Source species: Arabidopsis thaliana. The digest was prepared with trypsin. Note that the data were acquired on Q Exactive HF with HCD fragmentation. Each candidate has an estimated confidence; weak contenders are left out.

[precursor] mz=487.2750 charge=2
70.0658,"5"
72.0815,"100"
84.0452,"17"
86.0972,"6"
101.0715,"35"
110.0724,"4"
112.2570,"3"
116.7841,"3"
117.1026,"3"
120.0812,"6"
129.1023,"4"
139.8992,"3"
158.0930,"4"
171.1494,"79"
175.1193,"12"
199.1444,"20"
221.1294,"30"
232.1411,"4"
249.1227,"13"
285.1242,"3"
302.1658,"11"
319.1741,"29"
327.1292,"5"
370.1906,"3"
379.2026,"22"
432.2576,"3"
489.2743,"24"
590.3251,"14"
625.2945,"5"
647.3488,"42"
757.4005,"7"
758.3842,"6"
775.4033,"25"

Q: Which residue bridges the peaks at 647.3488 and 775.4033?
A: The observed gap, 128.0545, agrees with the residue mass of glutamine (Q), 128.0586.

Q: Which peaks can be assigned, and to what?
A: {"y1 +R": 175.1193, "y2 +G": 232.1411, "y3 +S": 319.1741, "y4 +I": 432.2576, "y5 +G": 489.2743, "y6 +T": 590.3251, "y7 +G": 647.3488, "y8 +Q": 775.4033, "b2 +VV": 199.1444, "y1-NH3": 158.0930, "y8-H2O": 757.4005, "y8-NH3": 758.3842, "y8-H2O^2+": 379.2026, "a2": 171.1494, "Imm-V": 72.0815, "Imm-Q-NH3": 84.0452, "Imm-L/I": 86.0972, "Imm-Q": 101.0715}

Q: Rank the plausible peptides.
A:
1) VVQGTGISGR - 99%

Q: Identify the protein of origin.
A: 12S seed storage protein CRC (CRC, Q96318), residues 99 to 108; number of other genes with the same peptide: 2.

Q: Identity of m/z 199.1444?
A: You are looking at b2 at m/z 199.1444, which corresponds to the first 2 residues (VV), charge 1+.

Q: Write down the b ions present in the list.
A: b2.